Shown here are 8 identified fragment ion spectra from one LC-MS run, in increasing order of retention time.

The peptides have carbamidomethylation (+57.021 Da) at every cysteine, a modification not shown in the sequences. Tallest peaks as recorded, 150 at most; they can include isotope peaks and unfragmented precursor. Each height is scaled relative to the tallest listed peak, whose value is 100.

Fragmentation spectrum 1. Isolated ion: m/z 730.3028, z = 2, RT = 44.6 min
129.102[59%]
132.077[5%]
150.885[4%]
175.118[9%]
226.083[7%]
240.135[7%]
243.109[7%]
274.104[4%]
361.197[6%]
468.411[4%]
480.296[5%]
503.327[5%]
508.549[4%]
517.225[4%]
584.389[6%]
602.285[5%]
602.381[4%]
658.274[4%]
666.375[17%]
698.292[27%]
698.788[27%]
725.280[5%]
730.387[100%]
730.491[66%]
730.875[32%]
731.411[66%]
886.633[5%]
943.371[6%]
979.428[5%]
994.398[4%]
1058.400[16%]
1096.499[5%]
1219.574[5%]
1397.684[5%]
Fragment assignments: 175.118 y1 +R; 943.371 y7; 1058.400 y8 +D; 658.274 y10++ +EK; 274.104 b3 +SGE; 517.225 b5 +KD; 994.398 y8-CH4SO
Top candidate: SGEKDAFENM[Oxidation]CR, confident, 99%
Modifications: oxidation on M10
Elemental formula: C57H90N18O23S2
Precursor mass error: +2.9 ppm
Bond coverage: 5 of 11
Observed mass: 1458.591 Da
Residues whose order the peaks leave open: S1-G2, A6-C11

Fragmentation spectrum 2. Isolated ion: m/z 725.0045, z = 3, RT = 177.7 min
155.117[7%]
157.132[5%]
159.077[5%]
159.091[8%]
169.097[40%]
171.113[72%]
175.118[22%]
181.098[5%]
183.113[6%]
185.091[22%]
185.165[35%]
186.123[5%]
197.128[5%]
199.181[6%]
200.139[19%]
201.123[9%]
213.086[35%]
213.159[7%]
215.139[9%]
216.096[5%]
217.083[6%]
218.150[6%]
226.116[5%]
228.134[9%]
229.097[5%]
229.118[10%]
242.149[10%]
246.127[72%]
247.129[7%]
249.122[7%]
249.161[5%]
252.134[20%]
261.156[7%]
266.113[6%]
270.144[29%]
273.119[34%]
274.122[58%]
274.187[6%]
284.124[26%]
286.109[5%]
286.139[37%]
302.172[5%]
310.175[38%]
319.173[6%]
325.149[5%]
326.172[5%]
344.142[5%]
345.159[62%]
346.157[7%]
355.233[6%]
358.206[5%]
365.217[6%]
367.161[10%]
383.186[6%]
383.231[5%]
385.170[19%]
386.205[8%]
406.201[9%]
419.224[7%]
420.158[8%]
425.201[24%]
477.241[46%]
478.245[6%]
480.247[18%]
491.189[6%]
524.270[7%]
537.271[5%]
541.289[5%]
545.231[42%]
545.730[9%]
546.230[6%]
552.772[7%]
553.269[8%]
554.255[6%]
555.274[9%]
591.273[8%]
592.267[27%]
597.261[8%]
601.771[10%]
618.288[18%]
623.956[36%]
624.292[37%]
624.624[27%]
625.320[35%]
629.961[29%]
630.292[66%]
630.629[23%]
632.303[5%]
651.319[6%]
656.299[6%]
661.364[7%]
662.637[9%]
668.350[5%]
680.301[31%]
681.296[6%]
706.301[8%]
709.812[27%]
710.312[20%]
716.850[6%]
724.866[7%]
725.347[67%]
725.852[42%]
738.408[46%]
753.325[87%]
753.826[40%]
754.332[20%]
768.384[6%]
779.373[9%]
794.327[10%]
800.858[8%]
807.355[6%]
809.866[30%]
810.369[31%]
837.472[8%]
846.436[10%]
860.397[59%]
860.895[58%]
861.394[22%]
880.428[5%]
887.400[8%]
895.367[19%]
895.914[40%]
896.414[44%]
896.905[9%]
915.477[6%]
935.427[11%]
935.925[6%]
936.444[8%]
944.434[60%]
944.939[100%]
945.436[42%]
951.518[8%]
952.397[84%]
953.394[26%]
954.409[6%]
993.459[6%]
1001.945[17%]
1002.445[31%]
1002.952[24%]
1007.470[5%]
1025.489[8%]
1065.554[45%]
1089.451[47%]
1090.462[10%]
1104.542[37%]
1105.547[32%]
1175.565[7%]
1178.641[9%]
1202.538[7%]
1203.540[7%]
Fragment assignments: 175.118 y1 +R; 319.173 y3 +GS; 406.201 y4 +S; 477.241 y5 +A; 592.267 y6 +D; 794.327 y8 +SD; 895.367 y9 +T; 952.397 y10 +G; 1089.451 y11 +H; 545.231 y11++; 1202.538 y12 +L; 601.771 y12++; 709.812 y14++ +SE; 753.325 y15++ +S; 809.866 y16++ +L; 860.397 y17++ +T; 895.914 y18++ +A; 944.434 y19++ +P; 629.961 y19+++; 1001.945 y20++ +D; 171.113 b2 +GI; 286.139 b3 +D; 383.186 b4 +P; 555.274 b6 +AT; 800.858 y16-H2O++; 887.400 y18-NH3++; 935.427 y19-H2O++; 537.271 b6-H2O; 216.096 internal ASG; 252.134 internal PAT-H2O; 270.144 internal PAT; 284.124 internal DPA; 302.172 internal TLS; 326.172 internal IDP; 383.231 internal PATL; 385.170 internal DPAT; 478.245 y5 isotope; 545.730 y11++ isotope; 546.230 y11++ 2nd isotope; 710.312 y14++ isotope; 753.826 y15++ isotope; 754.332 y15++ 2nd isotope; 810.369 y16++ isotope; 860.895 y17++ isotope; 861.394 y17++ 2nd isotope; 896.414 y18++ isotope; 935.925 y19-H2O++ isotope; 944.939 y19++ isotope; 945.436 y19++ 2nd isotope; 953.394 y10 isotope; 1002.445 y20++ isotope; 1002.952 y20++ 2nd isotope; 1090.462 y11 isotope; 1203.540 y12 isotope
Top candidate: GIDPATLSSELHGTSDDASGSR, confident, 99%
Modifications: none
Elemental formula: C87H141N27O38
Precursor mass error: -0.6 ppm
Bond coverage: 17 of 21
Observed mass: 2171.992 Da
Residues whose order the peaks leave open: G1-I2, S9-E10, S15-D16, G20-S21
Looks chimeric with: TGNLNNVLTVDYK/2 at m/z 725.88, with 159.077 b2; 273.119 b3; 310.175 y2; 386.205 b4; 425.201 y3; 524.270 y4; 625.320 y5; 837.472 y7; 951.518 y8; 1065.554 y9; 1178.641 y10

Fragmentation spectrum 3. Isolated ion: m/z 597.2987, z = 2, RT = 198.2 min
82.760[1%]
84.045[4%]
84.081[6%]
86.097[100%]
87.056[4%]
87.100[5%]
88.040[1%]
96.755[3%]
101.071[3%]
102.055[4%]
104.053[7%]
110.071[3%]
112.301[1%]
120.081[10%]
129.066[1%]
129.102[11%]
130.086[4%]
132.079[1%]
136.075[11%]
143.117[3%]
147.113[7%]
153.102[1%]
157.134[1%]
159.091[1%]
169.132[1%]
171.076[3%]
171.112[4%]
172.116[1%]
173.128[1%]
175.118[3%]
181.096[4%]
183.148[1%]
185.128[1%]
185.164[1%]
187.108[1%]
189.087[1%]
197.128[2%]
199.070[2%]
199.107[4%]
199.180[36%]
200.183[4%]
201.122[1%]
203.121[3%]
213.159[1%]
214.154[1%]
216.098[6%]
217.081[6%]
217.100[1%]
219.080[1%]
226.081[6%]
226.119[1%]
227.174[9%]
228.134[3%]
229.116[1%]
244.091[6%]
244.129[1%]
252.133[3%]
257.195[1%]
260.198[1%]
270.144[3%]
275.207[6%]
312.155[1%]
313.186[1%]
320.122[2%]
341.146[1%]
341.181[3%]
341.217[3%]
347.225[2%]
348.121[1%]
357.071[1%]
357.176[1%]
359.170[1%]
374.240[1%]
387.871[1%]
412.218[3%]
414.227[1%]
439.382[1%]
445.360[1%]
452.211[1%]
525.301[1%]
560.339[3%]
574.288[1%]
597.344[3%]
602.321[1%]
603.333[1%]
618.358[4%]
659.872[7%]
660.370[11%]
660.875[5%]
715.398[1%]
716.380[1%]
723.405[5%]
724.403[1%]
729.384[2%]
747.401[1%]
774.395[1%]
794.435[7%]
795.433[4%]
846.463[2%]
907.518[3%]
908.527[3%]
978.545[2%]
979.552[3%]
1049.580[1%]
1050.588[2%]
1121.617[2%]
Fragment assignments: 147.113 y1 +K; 260.198 y2 +L; 374.240 y3 +N; 618.358 y5 +PF; 747.401 y6 +E; 846.463 y7 +V; 217.081 b2 +TD; 348.121 b3 +M; 129.102 y1-H2O; 130.086 y1-NH3; 729.384 y6-H2O; 199.070 b2-H2O; 189.087 a2; 201.122 internal VE-CO; 228.134 internal NL; 229.116 internal VE; 359.170 internal PFN; 84.045 imm(E-H2O); 84.081 imm(K-NH3); 86.097 imm(L/I); 87.056 imm(N); 88.040 imm(D); 102.055 imm(E); 104.053 imm(M); 120.081 imm(F); 87.100 imm(L/I) isotope
Top candidate: TDMVEPFNLK, confident, 99%
Modifications: none
Elemental formula: C53H84N12O17S
Precursor mass error: +2.5 ppm
Bond coverage: 7 of 9
Observed mass: 1192.583 Da
Residues whose order the peaks leave open: T1-D2, P6-F7

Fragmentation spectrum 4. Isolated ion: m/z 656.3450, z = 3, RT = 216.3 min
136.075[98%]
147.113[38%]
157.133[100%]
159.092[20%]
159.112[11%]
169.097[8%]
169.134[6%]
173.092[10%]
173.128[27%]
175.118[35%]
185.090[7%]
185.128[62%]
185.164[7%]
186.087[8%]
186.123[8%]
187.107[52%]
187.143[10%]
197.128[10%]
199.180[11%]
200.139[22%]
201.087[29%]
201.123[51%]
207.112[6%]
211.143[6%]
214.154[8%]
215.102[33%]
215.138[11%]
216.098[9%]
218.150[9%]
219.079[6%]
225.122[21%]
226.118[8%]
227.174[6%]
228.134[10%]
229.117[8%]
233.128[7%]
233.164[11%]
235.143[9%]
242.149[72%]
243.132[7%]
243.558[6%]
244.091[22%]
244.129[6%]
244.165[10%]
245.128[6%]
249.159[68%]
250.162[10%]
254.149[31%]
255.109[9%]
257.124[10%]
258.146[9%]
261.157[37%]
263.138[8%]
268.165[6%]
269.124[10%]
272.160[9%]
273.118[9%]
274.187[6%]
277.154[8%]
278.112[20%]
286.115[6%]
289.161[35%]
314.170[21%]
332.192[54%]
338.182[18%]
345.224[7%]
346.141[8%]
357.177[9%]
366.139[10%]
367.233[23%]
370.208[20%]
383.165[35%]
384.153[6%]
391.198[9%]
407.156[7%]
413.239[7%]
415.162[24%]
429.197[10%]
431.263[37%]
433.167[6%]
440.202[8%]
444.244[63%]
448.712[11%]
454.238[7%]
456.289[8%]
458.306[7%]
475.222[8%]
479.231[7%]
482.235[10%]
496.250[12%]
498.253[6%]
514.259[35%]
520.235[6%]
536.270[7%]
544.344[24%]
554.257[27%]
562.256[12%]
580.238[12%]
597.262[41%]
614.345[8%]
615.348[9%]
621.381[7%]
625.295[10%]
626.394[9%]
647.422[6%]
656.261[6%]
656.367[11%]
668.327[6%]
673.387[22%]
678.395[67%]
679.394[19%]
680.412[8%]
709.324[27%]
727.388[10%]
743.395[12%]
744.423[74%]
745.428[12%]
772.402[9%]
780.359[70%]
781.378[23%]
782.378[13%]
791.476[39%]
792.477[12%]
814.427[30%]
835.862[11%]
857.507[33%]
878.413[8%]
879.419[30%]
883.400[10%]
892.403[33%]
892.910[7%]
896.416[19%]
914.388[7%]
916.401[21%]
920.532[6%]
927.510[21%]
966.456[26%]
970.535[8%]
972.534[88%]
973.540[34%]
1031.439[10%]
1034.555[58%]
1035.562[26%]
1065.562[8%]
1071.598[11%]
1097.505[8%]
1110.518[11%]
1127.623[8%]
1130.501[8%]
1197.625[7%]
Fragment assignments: 147.113 y1 +K; 261.157 y2 +N; 332.192 y3 +A; 431.263 y4 +V; 544.344 y5 +L; 673.387 y6 +E; 744.423 y7 +A; 857.507 y8 +I; 972.534 y9 +D; 1071.598 y10 +V; 727.388 y14++; 242.149 b2 +LQ; 370.208 b3 +Q; 514.259 b5 +GS; 896.416 b9; 1110.518 b11 +VD; 244.129 y2-NH3; 225.122 b2-NH3; 496.250 b5-H2O; 878.413 b9-H2O; 214.154 a2; 255.109 internal QGS-H2O; 269.124 internal PGN; 273.118 internal QGS; 286.115 internal GNN; 314.170 internal IAE; 383.165 internal PGNN; 413.239 internal AELV; 429.197 internal DIAE; 482.235 internal PGNNV; 597.262 internal PGNNVD; 745.428 y7 isotope; 973.540 y9 isotope
Top candidate: LQQGSPGNNVDIAELVANK, confident, 99%
Modifications: none
Elemental formula: C83H139N25O30
Precursor mass error: +0.6 ppm
Bond coverage: 13 of 18
Observed mass: 1966.013 Da
Residues whose order the peaks leave open: L1-Q2, G4-S5, P6-N9

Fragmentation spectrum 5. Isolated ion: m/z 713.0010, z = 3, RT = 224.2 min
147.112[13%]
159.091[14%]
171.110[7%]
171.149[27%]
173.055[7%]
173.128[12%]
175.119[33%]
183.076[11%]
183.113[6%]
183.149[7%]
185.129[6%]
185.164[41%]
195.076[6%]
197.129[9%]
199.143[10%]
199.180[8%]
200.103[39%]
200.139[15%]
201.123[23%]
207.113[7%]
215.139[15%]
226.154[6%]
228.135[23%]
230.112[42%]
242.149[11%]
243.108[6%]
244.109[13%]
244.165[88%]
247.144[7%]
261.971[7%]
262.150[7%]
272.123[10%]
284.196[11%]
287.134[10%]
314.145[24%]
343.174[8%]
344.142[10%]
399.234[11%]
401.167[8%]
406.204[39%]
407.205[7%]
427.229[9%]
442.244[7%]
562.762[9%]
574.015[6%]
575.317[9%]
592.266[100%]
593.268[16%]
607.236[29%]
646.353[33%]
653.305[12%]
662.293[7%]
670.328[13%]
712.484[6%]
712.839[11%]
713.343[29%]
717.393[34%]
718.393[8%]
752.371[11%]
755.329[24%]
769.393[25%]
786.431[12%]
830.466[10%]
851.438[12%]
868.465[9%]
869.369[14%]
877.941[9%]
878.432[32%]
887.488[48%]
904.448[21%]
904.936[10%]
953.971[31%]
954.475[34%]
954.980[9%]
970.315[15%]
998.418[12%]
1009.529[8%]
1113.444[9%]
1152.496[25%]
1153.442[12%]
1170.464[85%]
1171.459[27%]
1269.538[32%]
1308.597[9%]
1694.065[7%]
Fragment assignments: 175.119 y1 +R; 262.150 y2 +S; 406.204 y4 +GS; 592.266 y6 +GE; 755.329 y7 +Y; 869.369 y8 +N; 998.418 y9 +E; 1113.444 y10 +D; 1170.464 y11 +G; 1269.538 y12 +V; 200.103 b2 +AQ; 314.145 b3 +N; 427.229 b4 +I; 670.328 b6 +GW; 769.393 b7 +V; 868.465 b8 +V; 1153.442 y11-NH3; 183.076 b2-NH3; 653.305 b6-NH3; 752.371 b7-NH3; 851.438 b8-NH3; 399.234 a4; 272.123 internal VGD; 343.174 internal GWV; 401.167 internal VGDE; 442.244 internal GWVV; 159.091 imm(W); 407.205 y4 isotope; 593.268 y6 isotope; 1171.459 y11 isotope
Top candidate: AQNIGWVVVGDENYGEGSSR, confident, 99%
Modifications: none
Elemental formula: C91H137N27O33
Precursor mass error: -2.8 ppm
Bond coverage: 15 of 19
Observed mass: 2135.981 Da
Residues whose order the peaks leave open: A1-Q2, G5-W6, G15-E16, G17-S18
Looks chimeric with: LSDTTEKDDFVGIAASPFPK/3 at m/z 713.36, with 147.112 y1; 201.123 b2; 244.165 y2; 575.317 y5; 646.353 y6; 717.393 y7; 1152.496 b10; 1308.597 b12

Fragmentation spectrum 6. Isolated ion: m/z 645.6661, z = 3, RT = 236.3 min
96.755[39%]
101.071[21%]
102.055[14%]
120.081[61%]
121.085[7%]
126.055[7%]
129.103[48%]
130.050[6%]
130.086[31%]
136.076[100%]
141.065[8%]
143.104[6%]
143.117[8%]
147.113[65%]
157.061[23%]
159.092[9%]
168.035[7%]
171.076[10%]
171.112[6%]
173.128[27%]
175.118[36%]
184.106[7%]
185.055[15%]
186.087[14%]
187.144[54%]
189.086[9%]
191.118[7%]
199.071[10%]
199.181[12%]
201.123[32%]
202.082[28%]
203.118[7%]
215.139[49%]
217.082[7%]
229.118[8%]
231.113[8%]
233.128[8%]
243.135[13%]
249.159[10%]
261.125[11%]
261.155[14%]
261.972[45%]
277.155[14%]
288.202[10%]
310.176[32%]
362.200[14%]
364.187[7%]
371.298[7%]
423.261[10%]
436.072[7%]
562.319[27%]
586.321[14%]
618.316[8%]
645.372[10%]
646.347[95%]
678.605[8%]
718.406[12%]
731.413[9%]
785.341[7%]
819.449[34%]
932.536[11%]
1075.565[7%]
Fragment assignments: 147.113 y1 +K; 261.155 y2 +N; 362.200 y3 +T; 562.319 y5 +SL; 718.406 y7 +GV; 819.449 y8 +T; 932.536 y9 +L; 202.082 b2 +SN; 129.103 y1-H2O; 130.086 y1-NH3; 185.055 b2-NH3; 101.071 imm(Q); 136.076 imm(Y)
Top candidate: SNPYDNAQLLTGVSLTNK, probable, 90%
Modifications: none
Elemental formula: C83H135N23O30
Precursor mass error: +1.0 ppm
Bond coverage: 8 of 17
Observed mass: 1933.976 Da
Residues whose order the peaks leave open: S1-N2, P3-L9, G12-V13, S14-L15

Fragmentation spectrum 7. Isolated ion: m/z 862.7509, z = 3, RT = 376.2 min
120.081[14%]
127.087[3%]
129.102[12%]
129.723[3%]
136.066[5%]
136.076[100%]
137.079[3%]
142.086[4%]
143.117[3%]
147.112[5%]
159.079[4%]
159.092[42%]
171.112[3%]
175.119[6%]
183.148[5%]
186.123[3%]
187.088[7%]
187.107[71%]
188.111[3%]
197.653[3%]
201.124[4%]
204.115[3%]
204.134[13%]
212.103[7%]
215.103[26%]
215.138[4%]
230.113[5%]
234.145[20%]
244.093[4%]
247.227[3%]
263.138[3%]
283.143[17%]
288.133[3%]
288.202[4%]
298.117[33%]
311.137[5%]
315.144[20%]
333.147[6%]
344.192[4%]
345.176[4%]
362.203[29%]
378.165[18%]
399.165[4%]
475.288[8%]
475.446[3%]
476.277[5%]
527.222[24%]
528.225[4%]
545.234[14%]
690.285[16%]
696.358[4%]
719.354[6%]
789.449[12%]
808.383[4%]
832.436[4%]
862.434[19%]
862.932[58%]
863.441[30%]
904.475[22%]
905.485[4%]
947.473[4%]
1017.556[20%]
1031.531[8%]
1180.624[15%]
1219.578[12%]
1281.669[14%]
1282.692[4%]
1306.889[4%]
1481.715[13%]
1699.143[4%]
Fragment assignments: 147.112 y1 +K; 234.145 y2 +S; 476.277 y4 +LE; 719.354 y6 +NE; 832.436 y7 +I; 947.473 y8 +D; 1219.578 y11 +GSQ; 1481.715 y13 +YV; 215.103 b2 +DV; 378.165 b3 +Y; 129.102 y1-H2O; 345.176 y3-H2O; 187.107 a2; 143.117 internal GI-CO; 171.112 internal GI; 244.093 internal QD; 263.138 internal VY; 283.143 internal YF-CO; 311.137 internal YF; 120.081 imm(F); 136.076 imm(Y); 137.079 imm(Y) isotope; 188.111 a2 isotope
Top candidate: DVYFTGIATHYVGSQDINELESK, probable, 90%
Modifications: none
Elemental formula: C115H172N28O40
Precursor mass error: +0.9 ppm
Bond coverage: 10 of 22
Observed mass: 2585.231 Da
Residues whose order the peaks leave open: D1-V2, F4-H10, Y11-V12, G13-Q15, N18-E19, L20-E21

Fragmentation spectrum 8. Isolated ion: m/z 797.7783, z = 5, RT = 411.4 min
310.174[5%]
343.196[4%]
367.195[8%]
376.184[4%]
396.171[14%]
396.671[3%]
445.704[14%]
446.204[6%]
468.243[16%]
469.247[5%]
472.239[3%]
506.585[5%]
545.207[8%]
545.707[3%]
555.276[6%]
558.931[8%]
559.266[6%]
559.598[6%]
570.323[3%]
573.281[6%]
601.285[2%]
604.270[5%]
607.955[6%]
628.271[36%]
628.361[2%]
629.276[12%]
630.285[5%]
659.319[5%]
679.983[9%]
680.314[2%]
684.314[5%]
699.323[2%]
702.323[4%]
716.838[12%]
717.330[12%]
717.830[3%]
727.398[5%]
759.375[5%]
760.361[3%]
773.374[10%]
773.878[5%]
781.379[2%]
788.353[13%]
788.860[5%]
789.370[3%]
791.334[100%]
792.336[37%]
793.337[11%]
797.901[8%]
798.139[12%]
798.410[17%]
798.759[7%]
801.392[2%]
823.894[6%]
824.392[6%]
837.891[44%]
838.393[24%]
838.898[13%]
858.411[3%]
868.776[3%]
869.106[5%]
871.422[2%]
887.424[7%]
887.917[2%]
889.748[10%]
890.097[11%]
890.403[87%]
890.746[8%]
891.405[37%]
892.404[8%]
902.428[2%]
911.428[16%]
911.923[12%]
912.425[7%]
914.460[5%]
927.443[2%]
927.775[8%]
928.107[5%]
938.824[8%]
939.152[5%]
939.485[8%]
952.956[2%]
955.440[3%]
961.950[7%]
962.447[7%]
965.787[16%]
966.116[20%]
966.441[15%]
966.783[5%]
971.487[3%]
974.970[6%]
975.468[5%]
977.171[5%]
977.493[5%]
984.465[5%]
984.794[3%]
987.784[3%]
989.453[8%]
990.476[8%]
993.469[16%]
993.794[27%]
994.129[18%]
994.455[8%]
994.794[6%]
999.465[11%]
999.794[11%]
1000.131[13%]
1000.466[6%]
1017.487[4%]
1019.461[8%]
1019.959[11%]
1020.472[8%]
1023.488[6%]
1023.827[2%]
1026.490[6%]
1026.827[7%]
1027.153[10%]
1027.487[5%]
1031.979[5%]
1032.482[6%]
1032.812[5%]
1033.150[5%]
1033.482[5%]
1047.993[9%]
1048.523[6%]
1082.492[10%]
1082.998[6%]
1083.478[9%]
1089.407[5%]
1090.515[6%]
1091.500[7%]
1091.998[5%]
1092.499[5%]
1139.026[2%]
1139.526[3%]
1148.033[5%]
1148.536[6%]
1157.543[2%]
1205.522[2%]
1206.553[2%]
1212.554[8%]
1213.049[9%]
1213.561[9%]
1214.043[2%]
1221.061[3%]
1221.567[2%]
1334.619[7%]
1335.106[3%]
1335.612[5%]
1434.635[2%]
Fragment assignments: 310.174 y2 +YK; 367.195 y3 +G; 468.243 y4 +T; 628.271 y5 +C; 791.334 y6 +Y; 396.171 y6++; 890.403 y7 +V; 445.704 y7++; 1090.515 y9 +TV; 717.330 y12++ +DID; 781.379 y13++ +K; 902.428 y15++ +IE; 1031.979 y18++ +DGS; 1082.492 y19++ +T; 1334.619 y23++; 343.196 b3 +VKD; 570.323 b5 +NI; 801.392 b7 +AC; 914.460 b8 +L; 659.319 b11++ +HEH; 716.838 b12++ +D; 773.374 b13++ +I; 837.891 b14++ +E; 558.931 b14+++; 911.428 b15++ +F; 607.955 b15+++; 961.950 b16++ +T; 1019.461 b17++ +D; 679.983 b17+++; 1091.500 b19++ +GS; 1148.033 b20++ +I; 1212.554 b21++ +E; 889.748 b23+++ +KD; 927.443 b24+++ +I; 965.787 b25+++ +D; 999.465 b26+++ +T; 952.956 b16-H2O++; 1139.026 b20-H2O++; 472.239 internal KDID; 396.671 y6++ isotope; 446.204 y7++ isotope; 469.247 y4 isotope; 559.266 b14+++ isotope; 559.598 b14+++ 2nd isotope; 629.276 y5 isotope; 630.285 y5 2nd isotope; 680.314 b17+++ isotope; 717.830 y12++ isotope; 773.878 b13++ isotope; 792.336 y6 isotope; 793.337 y6 2nd isotope; 838.393 b14++ isotope; 838.898 b14++ 2nd isotope; 891.405 y7 isotope; 892.404 y7 2nd isotope; 911.923 b15++ isotope; 912.425 b15++ 2nd isotope; 962.447 b16++ isotope; 966.116 b25+++ isotope; 999.794 b26+++ isotope; 1000.131 b26+++ 2nd isotope; 1000.466 b26+++ 3rd isotope; 1019.959 b17++ isotope; 1032.482 y18++ isotope; 1082.998 y19++ isotope; 1091.998 b19++ isotope; 1092.499 b19++ 2nd isotope; 1139.526 b20-H2O++ isotope; 1148.536 b20++ isotope; 1213.049 b21++ isotope; 1213.561 b21++ 2nd isotope
Top candidate: VKDNIACLHEHDIEFTDGSIEKDIDTVVYCTGYK, confident, 99%
Modifications: only the fixed ones
Elemental formula: C173H266N44O60S2
Precursor mass error: -0.2 ppm
Bond coverage: 25 of 33
Observed mass: 3983.855 Da
Residues whose order the peaks leave open: V1-D3, N4-I5, A6-C7, H9-H11, G18-S19, Y33-K34

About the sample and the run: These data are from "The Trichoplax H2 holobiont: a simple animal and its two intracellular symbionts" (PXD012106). The sample was taken from Trichoplax sp. H2. Sample conditions: material: whole animals. Proteolytic enzyme: trypsin. Acquired on Q Exactive with HCD.